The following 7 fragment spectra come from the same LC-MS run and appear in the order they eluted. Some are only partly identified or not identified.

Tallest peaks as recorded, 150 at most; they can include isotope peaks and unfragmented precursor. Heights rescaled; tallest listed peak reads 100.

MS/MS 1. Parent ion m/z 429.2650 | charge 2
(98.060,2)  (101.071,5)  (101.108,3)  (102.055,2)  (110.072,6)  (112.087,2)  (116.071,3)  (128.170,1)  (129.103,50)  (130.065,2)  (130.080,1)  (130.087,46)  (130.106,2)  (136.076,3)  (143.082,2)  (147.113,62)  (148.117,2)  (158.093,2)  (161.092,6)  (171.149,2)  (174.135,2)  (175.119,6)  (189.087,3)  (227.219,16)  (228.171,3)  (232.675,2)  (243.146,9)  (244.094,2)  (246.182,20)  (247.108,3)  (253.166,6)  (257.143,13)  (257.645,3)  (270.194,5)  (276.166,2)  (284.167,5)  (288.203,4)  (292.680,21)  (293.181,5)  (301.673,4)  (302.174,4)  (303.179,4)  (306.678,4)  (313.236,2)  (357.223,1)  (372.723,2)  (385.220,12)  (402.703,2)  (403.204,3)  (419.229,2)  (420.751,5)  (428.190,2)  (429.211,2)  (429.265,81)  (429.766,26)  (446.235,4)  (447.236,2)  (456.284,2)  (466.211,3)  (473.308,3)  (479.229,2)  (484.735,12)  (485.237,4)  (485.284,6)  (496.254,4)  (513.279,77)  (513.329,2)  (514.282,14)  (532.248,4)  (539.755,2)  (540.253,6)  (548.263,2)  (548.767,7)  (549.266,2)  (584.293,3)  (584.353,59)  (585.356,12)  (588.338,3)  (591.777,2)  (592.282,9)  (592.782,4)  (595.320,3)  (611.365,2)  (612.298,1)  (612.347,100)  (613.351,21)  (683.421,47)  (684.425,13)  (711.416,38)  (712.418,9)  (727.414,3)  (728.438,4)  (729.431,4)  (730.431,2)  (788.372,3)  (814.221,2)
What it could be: {"IRDQVVK": "85%"}
Mass error: +2.8 ppm | Share of listed intensity explained: 77% | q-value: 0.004
Fragment assignments:
101.071	Q immonium
101.108	K immonium
112.087	R-NH3 immonium
129.103	y1-H2O
130.087	y1-NH3
147.113	y1
148.117	y1 M+1
228.171	y2-H2O
244.094	internal DQ
246.182	y2
253.166	b2-NH3
257.143	b4(2+)
257.645	b4(2+) M+1
270.194	b2
306.678	b5(2+)
357.223	a3
372.723	y6(2+)
385.220	b3
420.751	p-NH3(2+)
429.265	p(2+)
429.766	p(2+) M+1
456.284	y4-NH3
473.308	y4
485.284	a4
496.254	b4-NH3
513.279	b4
514.282	b4 M+1
584.353	a5
585.356	a5 M+1
588.338	y5
595.320	b5-NH3
612.347	b5
613.351	b5 M+1
683.421	a6
684.425	a6 M+1
711.416	b6
712.418	b6 M+1
727.414	y6-NH3

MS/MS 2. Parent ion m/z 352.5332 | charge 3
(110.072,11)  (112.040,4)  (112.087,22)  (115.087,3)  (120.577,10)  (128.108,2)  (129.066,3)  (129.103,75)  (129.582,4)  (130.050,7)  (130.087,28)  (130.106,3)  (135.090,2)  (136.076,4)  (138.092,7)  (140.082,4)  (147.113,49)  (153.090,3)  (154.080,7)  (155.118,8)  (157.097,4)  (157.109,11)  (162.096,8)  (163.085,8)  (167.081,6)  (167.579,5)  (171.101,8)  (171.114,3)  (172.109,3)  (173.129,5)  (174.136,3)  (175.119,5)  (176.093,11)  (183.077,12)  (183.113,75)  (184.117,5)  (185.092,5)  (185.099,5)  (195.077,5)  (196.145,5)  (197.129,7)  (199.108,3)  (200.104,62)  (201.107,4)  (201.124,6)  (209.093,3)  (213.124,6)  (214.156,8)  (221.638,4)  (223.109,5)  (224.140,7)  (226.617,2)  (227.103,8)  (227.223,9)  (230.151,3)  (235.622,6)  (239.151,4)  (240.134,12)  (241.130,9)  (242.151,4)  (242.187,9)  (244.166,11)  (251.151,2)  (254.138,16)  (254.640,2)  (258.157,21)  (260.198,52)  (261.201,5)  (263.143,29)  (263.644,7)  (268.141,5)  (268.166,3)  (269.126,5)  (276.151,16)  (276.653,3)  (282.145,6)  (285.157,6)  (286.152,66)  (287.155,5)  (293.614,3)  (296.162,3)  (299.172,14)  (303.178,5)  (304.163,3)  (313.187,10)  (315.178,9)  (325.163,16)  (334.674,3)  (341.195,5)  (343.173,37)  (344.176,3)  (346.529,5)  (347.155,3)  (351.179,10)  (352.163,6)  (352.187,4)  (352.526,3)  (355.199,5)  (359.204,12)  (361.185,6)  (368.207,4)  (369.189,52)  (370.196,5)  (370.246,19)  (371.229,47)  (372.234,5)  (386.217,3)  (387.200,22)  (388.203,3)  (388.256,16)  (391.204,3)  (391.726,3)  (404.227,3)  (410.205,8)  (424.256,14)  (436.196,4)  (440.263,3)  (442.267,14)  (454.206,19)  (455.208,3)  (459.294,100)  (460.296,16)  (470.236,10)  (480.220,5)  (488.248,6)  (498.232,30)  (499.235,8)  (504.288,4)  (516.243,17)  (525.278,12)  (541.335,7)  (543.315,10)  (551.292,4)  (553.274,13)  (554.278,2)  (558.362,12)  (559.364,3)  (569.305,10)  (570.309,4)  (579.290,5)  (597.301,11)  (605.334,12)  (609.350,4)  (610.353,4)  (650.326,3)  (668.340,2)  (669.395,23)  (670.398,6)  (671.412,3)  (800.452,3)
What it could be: no confident match

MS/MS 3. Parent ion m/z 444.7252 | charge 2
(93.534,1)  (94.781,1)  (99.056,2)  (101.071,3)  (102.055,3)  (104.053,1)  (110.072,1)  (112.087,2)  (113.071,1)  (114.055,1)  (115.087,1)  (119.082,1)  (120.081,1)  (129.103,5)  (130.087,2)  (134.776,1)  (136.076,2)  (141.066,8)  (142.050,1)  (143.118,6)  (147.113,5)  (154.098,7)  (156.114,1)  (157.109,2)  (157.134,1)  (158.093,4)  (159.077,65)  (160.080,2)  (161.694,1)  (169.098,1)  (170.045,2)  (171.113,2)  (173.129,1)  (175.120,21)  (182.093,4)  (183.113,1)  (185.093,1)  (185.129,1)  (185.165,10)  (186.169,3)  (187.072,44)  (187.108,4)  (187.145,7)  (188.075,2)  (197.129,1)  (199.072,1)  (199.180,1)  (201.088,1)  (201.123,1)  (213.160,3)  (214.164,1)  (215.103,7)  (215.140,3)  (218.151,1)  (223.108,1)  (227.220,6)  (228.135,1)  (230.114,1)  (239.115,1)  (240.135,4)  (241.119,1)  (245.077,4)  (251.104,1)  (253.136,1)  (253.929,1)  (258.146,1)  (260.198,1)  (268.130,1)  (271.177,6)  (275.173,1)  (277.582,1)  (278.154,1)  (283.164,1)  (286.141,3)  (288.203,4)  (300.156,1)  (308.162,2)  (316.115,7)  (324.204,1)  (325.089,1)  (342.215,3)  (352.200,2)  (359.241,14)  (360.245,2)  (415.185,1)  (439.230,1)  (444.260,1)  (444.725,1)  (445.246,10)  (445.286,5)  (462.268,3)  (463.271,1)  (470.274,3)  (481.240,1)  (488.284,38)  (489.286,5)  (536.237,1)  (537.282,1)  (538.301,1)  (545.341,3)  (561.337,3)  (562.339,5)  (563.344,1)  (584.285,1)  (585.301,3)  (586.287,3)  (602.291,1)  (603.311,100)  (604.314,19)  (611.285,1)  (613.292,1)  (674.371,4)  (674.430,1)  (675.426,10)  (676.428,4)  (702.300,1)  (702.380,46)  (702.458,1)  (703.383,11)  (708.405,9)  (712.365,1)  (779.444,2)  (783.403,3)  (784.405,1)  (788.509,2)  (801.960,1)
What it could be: {"DAVDEALR": "95%"}
Mass error: +1.1 ppm | Share of listed intensity explained: 69% | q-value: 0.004
Fragment assignments:
102.055	E immonium
112.087	R-NH3 immonium
143.118	internal AV-CO
157.109	y1-H2O
157.134	internal AL-CO
158.093	y1-NH3
159.077	a2
160.080	a2 M+1
171.113	internal AV
175.120	y1
185.129	internal AL
187.072	b2
187.108	internal VD-CO
188.075	b2 M+1
201.088	internal EA
215.103	internal VD
245.077	internal DE
258.146	a3
268.130	b3-H2O
271.177	y2-NH3
286.141	b3
288.203	y2
316.115	internal DEA
342.215	y3-NH3
359.241	y3
360.245	y3 M+1
415.185	internal AVDE
444.725	p(2+)
470.274	y4-H2O
488.284	y4
489.286	y4 M+1
585.301	y5-H2O
586.287	y5-NH3
603.311	y5
604.314	y5 M+1
702.380	y6
703.383	y6 M+1

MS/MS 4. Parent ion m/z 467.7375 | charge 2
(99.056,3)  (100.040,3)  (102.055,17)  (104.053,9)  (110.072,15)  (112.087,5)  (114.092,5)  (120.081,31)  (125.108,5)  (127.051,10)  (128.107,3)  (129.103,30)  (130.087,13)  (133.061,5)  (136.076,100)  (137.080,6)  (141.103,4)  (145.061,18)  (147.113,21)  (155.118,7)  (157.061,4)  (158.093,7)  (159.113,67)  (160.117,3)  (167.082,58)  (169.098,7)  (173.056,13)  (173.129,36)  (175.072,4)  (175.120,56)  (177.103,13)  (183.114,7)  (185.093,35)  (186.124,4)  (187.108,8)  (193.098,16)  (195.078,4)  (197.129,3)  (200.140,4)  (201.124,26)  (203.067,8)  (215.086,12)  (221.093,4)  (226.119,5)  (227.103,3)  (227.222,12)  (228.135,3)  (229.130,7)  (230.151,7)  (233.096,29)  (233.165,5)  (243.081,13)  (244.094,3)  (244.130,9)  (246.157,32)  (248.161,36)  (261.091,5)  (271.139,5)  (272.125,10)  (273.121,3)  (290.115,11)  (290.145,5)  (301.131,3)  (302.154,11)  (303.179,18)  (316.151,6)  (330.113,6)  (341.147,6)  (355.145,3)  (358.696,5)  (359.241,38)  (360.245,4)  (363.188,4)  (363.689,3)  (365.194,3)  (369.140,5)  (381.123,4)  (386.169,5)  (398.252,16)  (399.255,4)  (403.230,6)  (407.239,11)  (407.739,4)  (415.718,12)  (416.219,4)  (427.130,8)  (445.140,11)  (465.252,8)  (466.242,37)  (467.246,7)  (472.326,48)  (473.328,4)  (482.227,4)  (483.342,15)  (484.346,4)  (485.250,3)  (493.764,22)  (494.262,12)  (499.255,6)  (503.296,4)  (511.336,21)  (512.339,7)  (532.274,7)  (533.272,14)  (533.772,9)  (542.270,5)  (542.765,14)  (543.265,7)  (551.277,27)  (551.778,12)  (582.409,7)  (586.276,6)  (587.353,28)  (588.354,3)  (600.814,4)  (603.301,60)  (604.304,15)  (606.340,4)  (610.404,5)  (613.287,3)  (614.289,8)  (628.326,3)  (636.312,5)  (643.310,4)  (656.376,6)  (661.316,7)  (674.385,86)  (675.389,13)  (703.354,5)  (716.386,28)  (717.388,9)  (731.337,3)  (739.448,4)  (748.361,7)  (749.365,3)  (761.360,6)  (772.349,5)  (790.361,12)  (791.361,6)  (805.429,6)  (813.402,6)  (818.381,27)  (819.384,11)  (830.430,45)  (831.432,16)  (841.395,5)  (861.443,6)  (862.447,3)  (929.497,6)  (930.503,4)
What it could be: {"EMSDLLAR": "99%"}
Mass error: +1.6 ppm | Share of listed intensity explained: 23% | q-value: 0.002
Fragment assignments:
102.055	a1
104.053	M immonium
112.087	R-NH3 immonium
158.093	y1-NH3
175.120	y1
229.130	y2-NH3
233.096	a2
243.081	b2-H2O
246.157	y2
261.091	b2
316.151	internal SDL
330.113	b3-H2O
359.241	y3
360.245	y3 M+1
445.140	b4-H2O
472.326	y4
473.328	y4 M+1
587.353	y5
588.354	y5 M+1
656.376	y6-H2O
674.385	y6
675.389	y6 M+1
805.429	y7
Another precursor seems to contribute: RIQLVEEELDR, charge 3, m/z 467.26; its peaks: y2 290.145, b3 398.252, y3 403.230, b4 511.336, y4 532.274, b5 610.404, y5 661.316, b6 739.448, y6 790.361

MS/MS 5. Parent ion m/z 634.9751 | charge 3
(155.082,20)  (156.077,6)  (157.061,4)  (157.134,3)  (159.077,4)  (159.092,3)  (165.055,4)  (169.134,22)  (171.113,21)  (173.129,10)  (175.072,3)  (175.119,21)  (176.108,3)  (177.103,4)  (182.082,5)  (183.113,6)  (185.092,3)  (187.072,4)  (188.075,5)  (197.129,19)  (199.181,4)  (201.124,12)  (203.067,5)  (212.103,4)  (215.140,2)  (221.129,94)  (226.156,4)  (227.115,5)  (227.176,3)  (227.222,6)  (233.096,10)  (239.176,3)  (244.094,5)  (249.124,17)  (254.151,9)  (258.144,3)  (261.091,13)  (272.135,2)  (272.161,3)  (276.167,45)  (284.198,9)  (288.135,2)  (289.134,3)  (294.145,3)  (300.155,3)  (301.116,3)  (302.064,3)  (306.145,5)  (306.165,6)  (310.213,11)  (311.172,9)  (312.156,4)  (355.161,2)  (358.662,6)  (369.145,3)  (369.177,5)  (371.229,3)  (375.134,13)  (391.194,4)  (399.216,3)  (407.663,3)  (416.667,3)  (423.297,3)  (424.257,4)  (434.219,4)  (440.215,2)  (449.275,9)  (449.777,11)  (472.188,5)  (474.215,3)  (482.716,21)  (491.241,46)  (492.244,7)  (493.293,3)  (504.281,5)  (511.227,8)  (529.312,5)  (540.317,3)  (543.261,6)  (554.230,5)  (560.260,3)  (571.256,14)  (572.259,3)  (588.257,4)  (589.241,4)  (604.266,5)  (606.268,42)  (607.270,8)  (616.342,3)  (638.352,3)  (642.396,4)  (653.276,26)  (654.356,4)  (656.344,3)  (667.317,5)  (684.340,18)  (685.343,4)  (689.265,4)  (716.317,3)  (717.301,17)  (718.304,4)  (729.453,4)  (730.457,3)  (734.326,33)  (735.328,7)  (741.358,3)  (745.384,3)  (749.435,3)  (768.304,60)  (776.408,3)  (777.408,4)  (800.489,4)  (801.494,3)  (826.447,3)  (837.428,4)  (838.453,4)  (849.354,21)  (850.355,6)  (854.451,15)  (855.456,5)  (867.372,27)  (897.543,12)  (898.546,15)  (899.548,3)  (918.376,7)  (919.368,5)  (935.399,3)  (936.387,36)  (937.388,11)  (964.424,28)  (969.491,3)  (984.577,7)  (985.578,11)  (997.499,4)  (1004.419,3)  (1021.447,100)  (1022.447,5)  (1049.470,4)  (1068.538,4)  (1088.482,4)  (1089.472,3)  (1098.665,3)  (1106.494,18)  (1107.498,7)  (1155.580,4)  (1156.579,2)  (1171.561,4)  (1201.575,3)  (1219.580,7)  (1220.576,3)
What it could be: not identified

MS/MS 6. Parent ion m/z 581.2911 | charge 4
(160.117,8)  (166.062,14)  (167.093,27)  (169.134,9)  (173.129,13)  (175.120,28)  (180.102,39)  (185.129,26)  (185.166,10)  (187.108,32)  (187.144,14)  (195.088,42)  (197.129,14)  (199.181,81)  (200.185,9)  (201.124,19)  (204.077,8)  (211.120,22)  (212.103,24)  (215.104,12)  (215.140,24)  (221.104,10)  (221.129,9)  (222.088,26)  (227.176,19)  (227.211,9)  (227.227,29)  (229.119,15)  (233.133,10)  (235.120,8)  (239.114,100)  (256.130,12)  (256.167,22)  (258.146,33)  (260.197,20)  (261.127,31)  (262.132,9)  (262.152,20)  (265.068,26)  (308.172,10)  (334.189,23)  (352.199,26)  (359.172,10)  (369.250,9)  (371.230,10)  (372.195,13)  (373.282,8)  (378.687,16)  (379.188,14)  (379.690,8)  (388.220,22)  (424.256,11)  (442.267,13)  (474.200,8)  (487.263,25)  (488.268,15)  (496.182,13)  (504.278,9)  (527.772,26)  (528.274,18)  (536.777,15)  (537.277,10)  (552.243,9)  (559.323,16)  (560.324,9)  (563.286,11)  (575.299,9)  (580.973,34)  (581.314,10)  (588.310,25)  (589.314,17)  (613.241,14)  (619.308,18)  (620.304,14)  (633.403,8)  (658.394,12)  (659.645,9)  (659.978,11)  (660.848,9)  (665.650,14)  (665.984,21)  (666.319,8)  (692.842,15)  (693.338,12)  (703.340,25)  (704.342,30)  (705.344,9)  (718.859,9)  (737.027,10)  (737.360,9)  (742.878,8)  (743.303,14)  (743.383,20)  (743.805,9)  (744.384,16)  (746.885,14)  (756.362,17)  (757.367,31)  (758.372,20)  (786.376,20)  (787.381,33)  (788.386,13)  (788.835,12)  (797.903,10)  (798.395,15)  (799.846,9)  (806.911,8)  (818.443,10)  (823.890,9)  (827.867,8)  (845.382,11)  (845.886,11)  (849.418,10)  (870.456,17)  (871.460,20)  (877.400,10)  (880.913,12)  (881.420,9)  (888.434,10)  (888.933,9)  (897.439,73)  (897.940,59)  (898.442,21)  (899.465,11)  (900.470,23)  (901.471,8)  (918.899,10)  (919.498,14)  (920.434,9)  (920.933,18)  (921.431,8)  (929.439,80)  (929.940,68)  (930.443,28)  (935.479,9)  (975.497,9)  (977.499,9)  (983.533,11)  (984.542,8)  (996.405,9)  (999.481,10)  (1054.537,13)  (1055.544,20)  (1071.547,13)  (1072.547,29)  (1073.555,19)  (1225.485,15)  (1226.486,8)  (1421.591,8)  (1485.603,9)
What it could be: unknown
Part of the spectrum fits: SVALAILPGTLDTPTNR, charge 3, m/z 580.33; its peaks: y1 175.120, b2 187.108, b3 258.146, b4 371.230, b5 442.267, y4 487.263, y5 588.310, y6 703.340, y10 1071.547

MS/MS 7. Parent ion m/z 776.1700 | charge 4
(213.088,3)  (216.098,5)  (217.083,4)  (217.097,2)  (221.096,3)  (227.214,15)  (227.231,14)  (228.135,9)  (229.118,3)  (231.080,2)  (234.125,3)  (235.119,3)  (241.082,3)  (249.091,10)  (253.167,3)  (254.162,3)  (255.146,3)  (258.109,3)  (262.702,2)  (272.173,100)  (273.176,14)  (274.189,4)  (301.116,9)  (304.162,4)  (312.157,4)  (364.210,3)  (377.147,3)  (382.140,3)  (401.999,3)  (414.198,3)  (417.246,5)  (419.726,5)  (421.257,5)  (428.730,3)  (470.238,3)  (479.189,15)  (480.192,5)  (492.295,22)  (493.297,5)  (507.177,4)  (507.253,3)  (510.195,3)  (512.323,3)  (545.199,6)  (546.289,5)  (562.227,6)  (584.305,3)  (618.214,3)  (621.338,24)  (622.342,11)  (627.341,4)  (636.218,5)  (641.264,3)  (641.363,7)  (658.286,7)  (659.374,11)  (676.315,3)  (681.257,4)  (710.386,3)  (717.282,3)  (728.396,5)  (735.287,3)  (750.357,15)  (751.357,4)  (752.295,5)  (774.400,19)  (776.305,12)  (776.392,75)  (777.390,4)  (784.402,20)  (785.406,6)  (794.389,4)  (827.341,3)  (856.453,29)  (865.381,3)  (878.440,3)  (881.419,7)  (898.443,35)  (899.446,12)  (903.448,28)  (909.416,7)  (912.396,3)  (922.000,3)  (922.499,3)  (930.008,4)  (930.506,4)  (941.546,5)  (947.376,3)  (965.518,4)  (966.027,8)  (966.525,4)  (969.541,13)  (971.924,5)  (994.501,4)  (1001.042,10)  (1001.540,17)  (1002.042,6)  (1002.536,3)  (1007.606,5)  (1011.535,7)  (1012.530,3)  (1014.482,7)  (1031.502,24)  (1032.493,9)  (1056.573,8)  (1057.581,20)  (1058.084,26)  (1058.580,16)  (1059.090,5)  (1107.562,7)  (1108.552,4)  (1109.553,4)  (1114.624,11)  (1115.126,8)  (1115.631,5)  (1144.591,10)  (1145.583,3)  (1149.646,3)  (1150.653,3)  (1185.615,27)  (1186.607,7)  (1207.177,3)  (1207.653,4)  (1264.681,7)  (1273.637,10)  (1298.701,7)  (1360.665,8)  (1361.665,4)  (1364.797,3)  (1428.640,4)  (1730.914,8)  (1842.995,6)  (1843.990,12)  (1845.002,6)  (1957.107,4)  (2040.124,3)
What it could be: no peptide assigned
Part of the spectrum fits: IRELESQLSELQEDLELER, charge 3, m/z 777.07; its peaks: y2 304.162, y3 417.246, b4 512.323, y4 546.289, b5 641.363, y5 659.374, b6 728.396, y6 774.400, b7 856.453, y7 903.448, b8 969.541, y8 1031.502, b9 1056.573, y9 1144.591, b10 1185.615, b11 1298.701, y11 1360.665

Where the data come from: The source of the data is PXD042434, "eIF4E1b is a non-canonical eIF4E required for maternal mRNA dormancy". This sample is of Danio rerio origin. The sample was digested using trypsin. Fragmentation type: HCD.